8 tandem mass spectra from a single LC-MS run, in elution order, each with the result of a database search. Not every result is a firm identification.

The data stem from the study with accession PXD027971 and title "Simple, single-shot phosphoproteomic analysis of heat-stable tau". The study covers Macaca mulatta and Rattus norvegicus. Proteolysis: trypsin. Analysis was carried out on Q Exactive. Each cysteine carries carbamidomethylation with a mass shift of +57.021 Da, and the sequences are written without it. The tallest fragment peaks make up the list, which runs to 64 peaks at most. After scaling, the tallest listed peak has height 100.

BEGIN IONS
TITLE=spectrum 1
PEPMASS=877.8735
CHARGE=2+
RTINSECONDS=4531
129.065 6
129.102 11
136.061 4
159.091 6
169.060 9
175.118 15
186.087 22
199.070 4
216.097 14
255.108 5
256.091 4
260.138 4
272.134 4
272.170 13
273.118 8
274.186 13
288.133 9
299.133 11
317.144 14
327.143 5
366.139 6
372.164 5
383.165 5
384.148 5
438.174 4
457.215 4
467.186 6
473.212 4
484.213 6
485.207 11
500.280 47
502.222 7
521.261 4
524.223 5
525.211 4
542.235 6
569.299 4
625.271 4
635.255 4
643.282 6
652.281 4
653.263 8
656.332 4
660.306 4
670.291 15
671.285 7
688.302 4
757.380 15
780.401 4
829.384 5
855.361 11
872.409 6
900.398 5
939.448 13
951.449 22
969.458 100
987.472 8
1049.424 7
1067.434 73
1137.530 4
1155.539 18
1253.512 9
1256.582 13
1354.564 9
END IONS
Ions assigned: [(159.091, "imm W"), (169.060, "b2-NH3"), (175.118, "y1"), (186.087, "b2"), (216.097, "internal-QS"), (255.108, "b3-H2O"), (256.091, "b3-NH3"), (260.138, "internal-TW-CO"), (273.118, "b3"), (274.186, "y2"), (288.133, "internal-TW"), (299.133, "internal-SQT-H2O"), (317.144, "internal-SQT"), (383.165, "b4-H2O"), (384.148, "b4-NH3"), (484.213, "b5-H2O"), (500.280, "y4"), (502.222, "b5"), (569.299, "y5-H3PO4"), (656.332, "y6-H3PO4"), (660.306, "a6"), (670.291, "b6-H2O"), (688.302, "b6"), (757.380, "y7-H3PO4"), (855.361, "y7"), (872.409, "y8-H3PO4"), (969.458, "y9-H3PO4"), (1049.424, "y9-H2O"), (1067.434, "y9"), (1155.539, "y10-H3PO4"), (1253.512, "y10"), (1256.582, "y11-H3PO4"), (1354.564, "y11")]
First choice: GQSQTWPDTSS[Phospho]PEVR (confidence 95%)

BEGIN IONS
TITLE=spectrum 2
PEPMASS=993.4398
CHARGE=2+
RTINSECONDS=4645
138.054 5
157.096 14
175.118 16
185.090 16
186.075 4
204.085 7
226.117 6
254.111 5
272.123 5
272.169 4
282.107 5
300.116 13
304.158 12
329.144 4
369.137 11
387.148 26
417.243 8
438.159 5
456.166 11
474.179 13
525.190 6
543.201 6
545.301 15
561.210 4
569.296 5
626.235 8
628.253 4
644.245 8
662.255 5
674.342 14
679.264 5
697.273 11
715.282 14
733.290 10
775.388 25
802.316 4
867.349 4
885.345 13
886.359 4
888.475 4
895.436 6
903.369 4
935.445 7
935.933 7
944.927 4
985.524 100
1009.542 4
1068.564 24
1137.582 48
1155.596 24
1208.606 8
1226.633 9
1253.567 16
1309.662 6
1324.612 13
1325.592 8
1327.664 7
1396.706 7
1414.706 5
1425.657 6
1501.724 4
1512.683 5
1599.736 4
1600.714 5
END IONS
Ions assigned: [(157.096, "a2"), (175.118, "y1"), (185.090, "b2"), (254.111, "b3-H2O"), (272.123, "b3"), (282.107, "internal-PSD-H2O"), (300.116, "internal-PSD"), (304.158, "y2"), (369.137, "b4-H2O"), (387.148, "b4"), (417.243, "y3"), (456.166, "b5-H2O"), (474.179, "b5"), (543.201, "b6-H2O"), (545.301, "y4"), (561.210, "b6"), (644.245, "b7-H2O"), (662.255, "b7"), (674.342, "y5"), (715.282, "b8-H2O"), (733.290, "b8"), (775.388, "y6"), (802.316, "b9-H2O"), (888.475, "y7"), (903.369, "b10-H3PO4"), (985.524, "y8"), (1068.564, "y9-H3PO4"), (1155.596, "y10-H3PO4"), (1226.633, "y11-H3PO4"), (1253.567, "y10"), (1324.612, "y11"), (1327.664, "y12-H3PO4"), (1414.706, "y13-H3PO4"), (1425.657, "y12"), (1501.724, "y14-H3PO4"), (1512.683, "y13")]
First choice: SPSDSSTAST[Phospho]PITEQIER (confidence 95%)

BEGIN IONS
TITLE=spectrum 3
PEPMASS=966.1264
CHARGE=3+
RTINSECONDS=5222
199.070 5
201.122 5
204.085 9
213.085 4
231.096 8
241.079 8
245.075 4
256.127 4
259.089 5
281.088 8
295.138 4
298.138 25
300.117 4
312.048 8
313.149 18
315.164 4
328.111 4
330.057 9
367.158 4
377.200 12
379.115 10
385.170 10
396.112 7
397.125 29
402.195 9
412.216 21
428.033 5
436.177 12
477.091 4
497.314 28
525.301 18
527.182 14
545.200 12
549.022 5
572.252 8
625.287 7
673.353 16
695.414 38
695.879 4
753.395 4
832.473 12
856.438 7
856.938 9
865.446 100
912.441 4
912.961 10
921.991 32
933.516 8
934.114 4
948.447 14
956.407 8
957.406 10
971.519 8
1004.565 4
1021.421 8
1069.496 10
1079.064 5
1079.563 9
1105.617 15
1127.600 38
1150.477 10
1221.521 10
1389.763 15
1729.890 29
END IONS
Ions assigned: [(201.122, "internal-VT"), (281.088, "b2"), (295.138, "internal-PSQ-H2O"), (298.138, "b3-H3PO4"), (313.149, "internal-PSQ"), (315.164, "internal-SQV"), (385.170, "b4-H3PO4"), (396.112, "b3"), (412.216, "internal-PSQV"), (497.314, "y4"), (525.301, "internal-PSQVL"), (545.200, "b5-H3PO4"), (625.287, "internal-PQDGQV"), (695.414, "y6"), (832.473, "y7"), (856.438, "y16-H2O 2+"), (856.938, "y16-NH3 2+"), (865.446, "y16 2+"), (921.991, "y17 2+"), (933.516, "y8"), (956.407, "b9-H3PO4"), (957.406, "b9-H3PO4 isotope"), (971.519, "y18 2+"), (1004.565, "y9"), (1069.496, "b10-H3PO4"), (1079.064, "y20 2+"), (1079.563, "y20 2+ isotope"), (1105.617, "y10"), (1127.600, "y21 2+"), (1389.763, "y13"), (1729.890, "y16")]
First choice: S[Phospho]LDSCPSQVLPQDGQVTATHPTPPKR (confidence 90%) or SLDS[Phospho]CPSQVLPQDGQVTATHPTPPKR (confidence 10%)
The peaks do not settle the modification site.

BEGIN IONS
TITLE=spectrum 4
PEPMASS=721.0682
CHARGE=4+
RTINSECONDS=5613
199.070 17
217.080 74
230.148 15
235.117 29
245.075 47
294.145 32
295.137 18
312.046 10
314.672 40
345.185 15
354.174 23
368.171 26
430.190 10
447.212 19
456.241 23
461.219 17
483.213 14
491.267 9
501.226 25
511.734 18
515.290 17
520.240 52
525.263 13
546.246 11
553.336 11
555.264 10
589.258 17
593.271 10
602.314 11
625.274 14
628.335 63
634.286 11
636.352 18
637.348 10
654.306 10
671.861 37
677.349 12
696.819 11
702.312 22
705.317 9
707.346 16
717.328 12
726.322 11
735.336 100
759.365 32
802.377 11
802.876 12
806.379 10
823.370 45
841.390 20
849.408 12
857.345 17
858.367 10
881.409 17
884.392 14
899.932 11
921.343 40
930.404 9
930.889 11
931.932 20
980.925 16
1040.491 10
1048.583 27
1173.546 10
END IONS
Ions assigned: [(217.080, "a2"), (230.148, "y2-CH4SO"), (235.117, "internal-PH"), (245.075, "b2"), (294.145, "y2"), (295.137, "y5-H3PO4 2+"), (368.171, "b7 2+"), (430.190, "b4"), (456.241, "y4-CH4SO"), (483.213, "b5-H2O"), (501.226, "b5"), (511.734, "b9 2+"), (520.240, "y4"), (546.246, "b10-H2O 2+"), (589.258, "y5-H3PO4"), (625.274, "b12-H2O 2+"), (634.286, "b12 2+"), (654.306, "b19 3+"), (702.312, "y13-H3PO4 2+"), (707.346, "a7"), (717.328, "b7-H2O"), (726.322, "y6-H3PO4"), (735.336, "b7"), (802.377, "y15-H3PO4 2+"), (802.876, "y15-H3PO4 2+ isotope"), (823.370, "y7-H3PO4"), (841.390, "b16 2+"), (857.345, "y7-CH4SO"), (881.409, "y17-H3PO4 2+"), (921.343, "y7"), (930.404, "y17 2+"), (931.932, "y18-H3PO4 2+"), (980.925, "y18 2+"), (1173.546, "y11-H3PO4")]
First choice: DEGKAPHWTSASLTEAAAHPHS[Phospho]PEM[Oxidation]K (confidence 99%)

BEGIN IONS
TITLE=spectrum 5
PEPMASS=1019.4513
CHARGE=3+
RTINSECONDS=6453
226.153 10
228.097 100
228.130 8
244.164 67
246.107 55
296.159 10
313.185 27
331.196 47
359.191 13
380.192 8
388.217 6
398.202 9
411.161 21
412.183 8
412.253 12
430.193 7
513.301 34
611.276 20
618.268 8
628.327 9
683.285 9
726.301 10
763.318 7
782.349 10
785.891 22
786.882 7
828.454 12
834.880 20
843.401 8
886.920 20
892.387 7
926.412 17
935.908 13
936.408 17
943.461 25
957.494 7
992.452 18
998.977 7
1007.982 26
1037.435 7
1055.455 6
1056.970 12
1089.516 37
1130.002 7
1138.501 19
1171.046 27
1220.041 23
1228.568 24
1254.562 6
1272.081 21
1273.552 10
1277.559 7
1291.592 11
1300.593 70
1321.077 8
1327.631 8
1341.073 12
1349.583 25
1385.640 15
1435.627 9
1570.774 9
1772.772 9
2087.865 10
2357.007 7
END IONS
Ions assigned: [(226.153, "y2-H2O"), (228.097, "b3-H2O"), (244.164, "y2"), (246.107, "b3"), (313.185, "y3-H3PO4"), (331.196, "a4"), (359.191, "b4"), (398.202, "b5-H2O"), (411.161, "y3"), (412.253, "y4-H3PO4"), (513.301, "y5-H3PO4"), (611.276, "y5"), (618.268, "b7"), (628.327, "y6-H3PO4"), (726.301, "y6"), (763.318, "b8-H2O"), (782.349, "y14-H2O 2+"), (785.891, "y15-H3PO4 2+"), (828.454, "y8-H3PO4"), (834.880, "y15 2+"), (843.401, "y16-H3PO4 2+"), (886.920, "y17-H3PO4 2+"), (892.387, "y16 2+"), (926.412, "y8"), (935.908, "y17 2+"), (936.408, "y17 2+ isotope"), (943.461, "y18-H3PO4 2+"), (957.494, "y9-H3PO4"), (992.452, "y18 2+"), (1007.982, "y19-H3PO4 2+"), (1037.435, "y9-H2O"), (1055.455, "y9"), (1056.970, "y19 2+"), (1089.516, "y20-H3PO4 2+"), (1130.002, "y20-NH3 2+"), (1138.501, "y20 2+"), (1171.046, "y21-H3PO4 2+"), (1220.041, "y21 2+"), (1228.568, "y22-H3PO4 2+"), (1254.562, "y11"), (1272.081, "y23-H3PO4 2+"), (1273.552, "b12"), (1277.559, "y22 2+"), (1300.593, "y24-H3PO4 2+"), (1321.077, "y23 2+"), (1327.631, "y13-H3PO4"), (1341.073, "y24-NH3 2+"), (1349.583, "y24 2+"), (1385.640, "y26-H3PO4 2+"), (1570.774, "y15-H3PO4")]
First choice: STGLGSDYYELSDSRGNAQESLDTVS[Phospho]PK (confidence 98%)

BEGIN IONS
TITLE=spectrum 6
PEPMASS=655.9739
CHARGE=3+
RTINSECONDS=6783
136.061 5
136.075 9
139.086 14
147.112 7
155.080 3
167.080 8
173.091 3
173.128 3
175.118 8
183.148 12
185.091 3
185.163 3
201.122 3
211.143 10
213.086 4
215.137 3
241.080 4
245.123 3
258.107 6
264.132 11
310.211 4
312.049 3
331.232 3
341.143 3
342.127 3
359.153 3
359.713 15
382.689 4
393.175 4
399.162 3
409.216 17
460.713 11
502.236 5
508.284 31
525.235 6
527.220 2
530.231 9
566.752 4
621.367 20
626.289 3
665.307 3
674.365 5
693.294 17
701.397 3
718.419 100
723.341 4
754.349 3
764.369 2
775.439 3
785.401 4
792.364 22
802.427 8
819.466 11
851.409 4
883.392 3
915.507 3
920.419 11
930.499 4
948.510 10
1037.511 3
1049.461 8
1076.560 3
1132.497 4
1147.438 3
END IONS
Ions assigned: [(136.075, "imm Y"), (167.080, "b2-H3PO4"), (175.118, "y1"), (183.148, "internal-PL-CO"), (211.143, "internal-PL"), (245.123, "y2-NH3"), (258.107, "internal-QE"), (264.132, "b3-H3PO4"), (310.211, "internal-PLV"), (341.143, "internal-QET-H2O"), (359.153, "internal-QET"), (359.713, "y6 2+"), (393.175, "b4-H3PO4"), (409.216, "y3"), (460.713, "b8-H3PO4 2+"), (508.284, "y4"), (525.235, "b9-H3PO4 2+"), (527.220, "internal-PEHY"), (530.231, "b5-H3PO4"), (621.367, "y5"), (626.289, "internal-PEHYV"), (693.294, "b6-H3PO4"), (701.397, "y6-NH3"), (718.419, "y6"), (723.341, "internal-PPEHYV"), (754.349, "internal-PEHYVQ"), (792.364, "b7-H3PO4"), (819.466, "y7"), (920.419, "b8-H3PO4"), (930.499, "y8-H2O"), (948.510, "y8"), (1049.461, "b9-H3PO4"), (1076.560, "y9"), (1147.438, "b9")]
First choice: S[Phospho]PPEHYVQETPLVFSR (confidence 99%)

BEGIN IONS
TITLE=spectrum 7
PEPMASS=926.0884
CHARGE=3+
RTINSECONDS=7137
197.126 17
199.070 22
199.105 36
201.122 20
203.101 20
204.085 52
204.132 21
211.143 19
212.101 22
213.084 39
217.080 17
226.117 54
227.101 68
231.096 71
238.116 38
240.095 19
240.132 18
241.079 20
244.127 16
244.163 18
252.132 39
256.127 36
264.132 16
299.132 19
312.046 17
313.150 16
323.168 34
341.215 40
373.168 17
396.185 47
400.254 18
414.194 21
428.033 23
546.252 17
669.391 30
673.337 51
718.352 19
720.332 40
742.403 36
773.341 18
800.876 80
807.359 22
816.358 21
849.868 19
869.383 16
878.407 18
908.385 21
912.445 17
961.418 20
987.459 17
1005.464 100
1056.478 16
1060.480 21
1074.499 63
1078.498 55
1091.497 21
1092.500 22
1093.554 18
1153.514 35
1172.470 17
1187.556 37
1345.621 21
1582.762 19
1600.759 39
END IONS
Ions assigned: [(197.126, "internal-VP"), (199.105, "internal-PT"), (201.122, "internal-SL"), (203.101, "a2"), (213.084, "b2-H2O"), (231.096, "b2"), (238.116, "internal-PSA-H2O"), (244.127, "y2-H2O"), (256.127, "internal-PSA"), (313.150, "internal-PSAG"), (373.168, "y3-H2O"), (414.194, "internal-QGLD"), (720.332, "y6"), (800.876, "y16-H3PO4 2+"), (807.359, "y7"), (816.358, "b8"), (849.868, "y16 2+"), (961.418, "b9-H2O"), (987.459, "y9-H2O"), (1005.464, "y9"), (1060.480, "b10-H2O"), (1074.499, "y10-H3PO4"), (1078.498, "b10"), (1172.470, "y10"), (1187.556, "y11-H3PO4"), (1345.621, "y13-H3PO4"), (1600.759, "y16-H3PO4")]
First choice: TEATQGLDYVPSAGTIS[Phospho]PTSSLEEDK (confidence 90%)

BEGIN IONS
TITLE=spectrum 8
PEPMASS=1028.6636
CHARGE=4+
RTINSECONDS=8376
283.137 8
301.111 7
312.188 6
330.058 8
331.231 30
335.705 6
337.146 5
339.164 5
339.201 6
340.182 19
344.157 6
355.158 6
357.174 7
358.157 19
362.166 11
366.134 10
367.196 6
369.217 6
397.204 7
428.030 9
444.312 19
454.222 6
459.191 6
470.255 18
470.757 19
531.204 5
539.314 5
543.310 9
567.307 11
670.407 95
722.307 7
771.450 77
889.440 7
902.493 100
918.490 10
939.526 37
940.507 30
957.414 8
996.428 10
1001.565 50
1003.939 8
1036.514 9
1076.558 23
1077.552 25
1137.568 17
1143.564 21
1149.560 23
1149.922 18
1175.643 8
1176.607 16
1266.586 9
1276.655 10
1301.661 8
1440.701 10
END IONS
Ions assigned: [(301.111, "internal-EGN"), (331.231, "y3"), (335.705, "y6 2+"), (340.182, "internal-PEI"), (358.157, "b3"), (444.312, "y4"), (670.407, "y6"), (771.450, "y7"), (902.493, "y8"), (1001.565, "y9"), (1301.661, "y12")]
First choice: IDEPDT[Phospho]PYHNM[Oxidation]IGDDEDVCSDS[Phospho]EGNEVMTPEILAK (confidence 20%) or IDEPDT[Phospho]PYHNM[Oxidation]IGDDEDVCS[Phospho]DSEGNEVMTPEILAK (confidence 20%) or IDEPDT[Phospho]PY[Phospho]HNM[Oxidation]IGDDEDVCSDSEGNEVMTPEILAK (confidence 5%) or IDEPDTPYHNM[Oxidation]IGDDEDVCS[Phospho]DS[Phospho]EGNEVMTPEILAK (confidence 5%) or something else (confidence 50%)
The peaks do not settle the modification site.